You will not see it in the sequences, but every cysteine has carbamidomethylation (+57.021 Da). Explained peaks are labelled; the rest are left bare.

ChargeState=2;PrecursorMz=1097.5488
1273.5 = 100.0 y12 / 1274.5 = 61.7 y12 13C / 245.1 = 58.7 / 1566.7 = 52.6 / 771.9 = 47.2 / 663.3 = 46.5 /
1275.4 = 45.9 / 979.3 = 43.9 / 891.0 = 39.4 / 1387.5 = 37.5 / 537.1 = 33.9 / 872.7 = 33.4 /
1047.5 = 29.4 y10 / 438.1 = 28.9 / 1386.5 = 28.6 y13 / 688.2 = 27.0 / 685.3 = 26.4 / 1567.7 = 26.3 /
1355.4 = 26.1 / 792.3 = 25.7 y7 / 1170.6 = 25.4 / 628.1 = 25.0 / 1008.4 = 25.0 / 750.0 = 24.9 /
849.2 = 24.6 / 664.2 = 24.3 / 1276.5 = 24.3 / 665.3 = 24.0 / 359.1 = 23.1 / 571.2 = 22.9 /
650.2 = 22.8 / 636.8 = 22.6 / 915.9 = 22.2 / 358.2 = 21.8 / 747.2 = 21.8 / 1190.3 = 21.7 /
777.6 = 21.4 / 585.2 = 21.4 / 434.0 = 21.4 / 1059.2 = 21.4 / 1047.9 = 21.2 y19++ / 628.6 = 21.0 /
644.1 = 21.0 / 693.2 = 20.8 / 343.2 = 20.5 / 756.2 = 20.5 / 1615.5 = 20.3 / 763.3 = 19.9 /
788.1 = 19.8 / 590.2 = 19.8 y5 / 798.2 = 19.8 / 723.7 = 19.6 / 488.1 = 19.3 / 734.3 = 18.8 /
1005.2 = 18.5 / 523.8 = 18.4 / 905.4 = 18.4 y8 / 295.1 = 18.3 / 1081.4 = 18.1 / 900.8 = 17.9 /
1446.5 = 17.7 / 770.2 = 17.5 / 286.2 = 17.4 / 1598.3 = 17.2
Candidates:
* VGIYMPM[+15.9949]IPEAAIAMLACAR (tentative)
* VGIYM[+15.9949]PMIPEAAIAMLACAR (tentative)
Protein's organism: Trichodesmium erythraeum

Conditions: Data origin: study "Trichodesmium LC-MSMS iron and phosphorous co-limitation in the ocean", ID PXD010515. Sample source (organism): Trichodesmium erythraeum IMS101. Peptides were produced with trypsin as the protease. Spectra were acquired on Orbitrap Fusion. Expect fragment mass errors of up to 0.5 m/z.